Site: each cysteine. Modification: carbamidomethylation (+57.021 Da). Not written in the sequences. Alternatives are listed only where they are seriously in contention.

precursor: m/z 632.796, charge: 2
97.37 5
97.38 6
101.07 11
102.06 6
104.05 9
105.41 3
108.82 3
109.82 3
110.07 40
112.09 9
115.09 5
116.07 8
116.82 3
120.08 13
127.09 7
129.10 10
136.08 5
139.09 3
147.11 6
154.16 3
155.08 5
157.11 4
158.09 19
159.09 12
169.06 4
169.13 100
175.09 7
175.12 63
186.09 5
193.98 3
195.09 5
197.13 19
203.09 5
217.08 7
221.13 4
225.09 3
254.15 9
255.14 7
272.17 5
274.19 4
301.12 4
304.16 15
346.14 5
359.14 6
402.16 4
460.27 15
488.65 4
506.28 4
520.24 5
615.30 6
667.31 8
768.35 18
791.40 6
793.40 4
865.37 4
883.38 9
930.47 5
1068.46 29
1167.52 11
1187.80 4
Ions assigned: 175.12 [y1 +R] | 304.16 [y2 +E] | 520.24 [y4 +SE] | 667.31 [y5 +F] | 768.35 [y6 +T] | 883.38 [y7 +D] | 1068.46 [y9 +GQ] | 1167.52 [y10 +V] | 197.13 [b2 +PV] | 254.15 [b3 +G] | 157.11 [y1-H2O] | 158.09 [y1-NH3] | 865.37 [y7-H2O] | 169.13 [a2] | 186.09 [GQ internal] | 217.08 [DT internal] | 301.12 [GQD internal] | 402.16 [GQDT internal] | 101.07 [imm(Q)] | 102.06 [imm(E)] | 112.09 [imm(R-NH3)] | 120.08 [imm(F)]
Match: PVGQDTFSEER 0.99
PTMs: none; Theoretical neutral mass: 1263.5731 Da; Cleavages seen: 9 of 10; Protein match: Trichohyalin-plectin-homology domain-containing protein (CHLRE_02g078550v5, A0A2K3E0E3); Position in protein: 21-31; Peptide ends: one end was not made by the enzyme

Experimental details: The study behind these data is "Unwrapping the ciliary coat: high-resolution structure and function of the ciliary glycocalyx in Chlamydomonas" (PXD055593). In terms of species, the sample is from Chlamydomonas reinhardtii. Conditions of this sample: strain: M32; genotype: wild type; material: isolated cilia. The peptides come from proteins digested with trypsin. The instrument was Q Exactive HF, and the fragmentation method was HCD.